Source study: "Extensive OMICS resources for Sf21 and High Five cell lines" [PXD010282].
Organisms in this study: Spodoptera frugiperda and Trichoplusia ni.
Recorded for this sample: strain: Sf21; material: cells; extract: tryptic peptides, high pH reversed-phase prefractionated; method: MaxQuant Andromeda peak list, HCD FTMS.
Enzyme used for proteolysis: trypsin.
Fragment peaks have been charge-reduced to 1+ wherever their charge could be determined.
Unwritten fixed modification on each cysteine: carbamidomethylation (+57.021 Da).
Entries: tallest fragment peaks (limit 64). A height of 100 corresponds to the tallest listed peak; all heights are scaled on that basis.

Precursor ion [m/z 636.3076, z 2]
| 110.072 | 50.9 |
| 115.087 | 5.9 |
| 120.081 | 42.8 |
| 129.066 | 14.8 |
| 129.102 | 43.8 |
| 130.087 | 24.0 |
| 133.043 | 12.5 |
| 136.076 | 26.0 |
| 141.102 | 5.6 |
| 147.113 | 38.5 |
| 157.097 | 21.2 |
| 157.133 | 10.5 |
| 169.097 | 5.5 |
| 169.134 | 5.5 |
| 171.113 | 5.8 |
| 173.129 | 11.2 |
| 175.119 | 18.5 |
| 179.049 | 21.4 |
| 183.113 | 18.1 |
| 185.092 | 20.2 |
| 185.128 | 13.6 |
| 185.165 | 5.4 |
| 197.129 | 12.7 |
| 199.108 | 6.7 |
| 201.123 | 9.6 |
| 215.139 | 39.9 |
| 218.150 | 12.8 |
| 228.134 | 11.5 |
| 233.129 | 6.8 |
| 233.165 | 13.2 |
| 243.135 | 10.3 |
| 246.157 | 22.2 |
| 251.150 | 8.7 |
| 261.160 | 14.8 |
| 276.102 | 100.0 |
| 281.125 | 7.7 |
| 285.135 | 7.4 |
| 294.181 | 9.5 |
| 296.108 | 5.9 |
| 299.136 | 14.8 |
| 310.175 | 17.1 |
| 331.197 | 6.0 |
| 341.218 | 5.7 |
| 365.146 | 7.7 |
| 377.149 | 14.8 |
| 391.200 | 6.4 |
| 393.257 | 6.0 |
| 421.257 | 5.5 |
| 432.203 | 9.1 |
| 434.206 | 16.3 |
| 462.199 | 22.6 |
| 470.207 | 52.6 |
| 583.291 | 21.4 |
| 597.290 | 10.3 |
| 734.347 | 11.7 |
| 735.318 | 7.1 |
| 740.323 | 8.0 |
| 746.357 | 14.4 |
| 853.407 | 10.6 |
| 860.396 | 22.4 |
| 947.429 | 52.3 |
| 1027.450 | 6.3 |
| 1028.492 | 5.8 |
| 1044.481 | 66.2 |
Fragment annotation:
ion	m/z
y1 +K	147.113
y2 +Y	310.175
y3 +C	470.207
y4 +I	583.291
y5 +Y	746.357
y6 +N	860.396
y7 +S	947.429
y8 +P	1044.481
b2 +GA	129.066
b3 +V	228.134
y1-H2O	129.102
y1-NH3	130.087
y8-NH3	1027.450
internal PSN-H2O	281.125
internal PSN	299.136
internal SNY	365.146
internal NYI	391.200
internal PSNY	462.199
internal PSNYIC	735.318
immonium C(cam)	133.043
immonium Y	136.076
Best hit: GAVPSNYICYK
Reliability: 0.99
Alternatives: none close
Molecular formula: C57H86N14O17S
Monoisotopic mass: 1270.6016 Da
Mass error: -0.8 ppm
Backbone bonds with an ion: 9 of 10
Residues the ladder does not order: G1-A2